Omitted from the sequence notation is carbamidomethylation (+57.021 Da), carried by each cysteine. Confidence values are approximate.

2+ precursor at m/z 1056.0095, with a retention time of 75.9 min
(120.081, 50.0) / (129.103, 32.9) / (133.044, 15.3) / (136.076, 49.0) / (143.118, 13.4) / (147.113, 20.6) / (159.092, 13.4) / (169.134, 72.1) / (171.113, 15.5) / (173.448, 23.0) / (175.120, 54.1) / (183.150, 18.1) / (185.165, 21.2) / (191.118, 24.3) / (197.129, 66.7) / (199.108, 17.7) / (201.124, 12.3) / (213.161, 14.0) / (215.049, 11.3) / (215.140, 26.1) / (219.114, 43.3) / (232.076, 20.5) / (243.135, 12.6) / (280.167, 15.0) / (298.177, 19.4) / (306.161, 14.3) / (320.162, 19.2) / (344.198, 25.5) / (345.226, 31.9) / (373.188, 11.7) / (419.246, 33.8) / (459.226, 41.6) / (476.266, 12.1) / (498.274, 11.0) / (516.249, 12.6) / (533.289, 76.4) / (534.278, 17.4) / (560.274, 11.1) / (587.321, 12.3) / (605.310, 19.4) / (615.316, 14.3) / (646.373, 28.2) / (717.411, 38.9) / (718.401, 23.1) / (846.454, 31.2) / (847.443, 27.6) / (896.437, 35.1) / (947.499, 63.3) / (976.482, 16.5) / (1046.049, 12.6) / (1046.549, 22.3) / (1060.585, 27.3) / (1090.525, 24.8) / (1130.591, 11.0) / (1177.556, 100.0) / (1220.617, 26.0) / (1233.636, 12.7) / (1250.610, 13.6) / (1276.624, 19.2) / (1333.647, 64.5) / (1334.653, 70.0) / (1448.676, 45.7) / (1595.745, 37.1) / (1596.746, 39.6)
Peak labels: 175.120 y1 +R, 306.161 y2 +M, 419.246 y3 +I, 534.278 y4 +D, 605.310 y5 +A, 718.401 y6 +L, 847.443 y7 +E, 976.482 y8 +E, 1090.525 y9 +N, 1177.556 y10 +S, 1276.624 y11 +V, 1333.647 y12 +G, 1448.676 y13 +D, 1595.745 y14 +F, 896.437 y16^2 +PV, 219.114 b2 +FA, 320.162 b3 +T, 498.274 b5-H2O, 191.118 a2, 280.167 int. TPV-H2O, 298.177 int. TPV, 344.198 int. PVF, 459.226 int. PVFD, 516.249 int. PVFDG, 615.316 int. PVFDGV, 120.081 imm F, 1334.653 y12+i, 1596.746 y14+i
Ranked matches:
#1 FATPVFDGVSNEELADIMR (99%)
PTMs: none
Theoretical neutral mass: 2110.0041 Da
Precursor error: +0.2 ppm
Explained intensity: 50%
Backbone bonds with an ion: 16 of 18
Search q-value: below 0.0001
Order not shown by the fragments: F1-A2, P4-V5

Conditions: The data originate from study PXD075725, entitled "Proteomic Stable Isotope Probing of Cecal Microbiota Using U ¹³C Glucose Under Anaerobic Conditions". Recorded for this sample: organism: mouse cecal microbiota; treatment: 100% U-13C glucose labelling; medium: deoxygenated M9 medium with 0.3 g/L sodium thioglycolate; setting: anaerobic incubation. Protease used: trypsin. Fragmentation was carried out by HCD, with Orbitrap Fusion Lumos as the instrument.